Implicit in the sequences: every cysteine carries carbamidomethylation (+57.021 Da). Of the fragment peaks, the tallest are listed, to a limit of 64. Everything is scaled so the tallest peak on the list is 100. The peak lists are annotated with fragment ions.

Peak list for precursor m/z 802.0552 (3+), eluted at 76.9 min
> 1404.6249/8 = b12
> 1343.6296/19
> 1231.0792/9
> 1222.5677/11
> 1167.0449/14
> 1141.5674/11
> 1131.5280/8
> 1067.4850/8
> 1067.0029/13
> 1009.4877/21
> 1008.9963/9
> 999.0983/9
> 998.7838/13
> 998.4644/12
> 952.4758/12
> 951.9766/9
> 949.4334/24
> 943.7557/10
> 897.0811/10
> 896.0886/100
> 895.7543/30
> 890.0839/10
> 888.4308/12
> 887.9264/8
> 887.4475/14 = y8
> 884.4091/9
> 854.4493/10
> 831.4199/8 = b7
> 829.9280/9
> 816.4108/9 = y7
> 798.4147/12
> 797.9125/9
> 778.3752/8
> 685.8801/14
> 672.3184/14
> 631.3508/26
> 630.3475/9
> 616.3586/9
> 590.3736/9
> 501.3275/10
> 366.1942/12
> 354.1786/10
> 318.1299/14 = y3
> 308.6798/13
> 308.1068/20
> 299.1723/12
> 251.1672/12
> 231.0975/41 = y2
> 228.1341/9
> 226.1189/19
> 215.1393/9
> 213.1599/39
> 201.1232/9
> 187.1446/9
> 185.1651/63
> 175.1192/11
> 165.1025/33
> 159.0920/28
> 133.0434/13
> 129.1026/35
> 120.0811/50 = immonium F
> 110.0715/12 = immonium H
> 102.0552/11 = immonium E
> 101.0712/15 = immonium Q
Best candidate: HFLAQSFNTNEDIAEKLQSPD
Chance of being right: 75%

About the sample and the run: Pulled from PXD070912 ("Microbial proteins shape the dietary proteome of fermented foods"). Sample conditions: material: tempeh; extract: SDS lysate, S-Trap tryptic peptides. Proteins were subjected to digestion with trypsin. These are HCD spectra acquired on Orbitrap Exploris 480.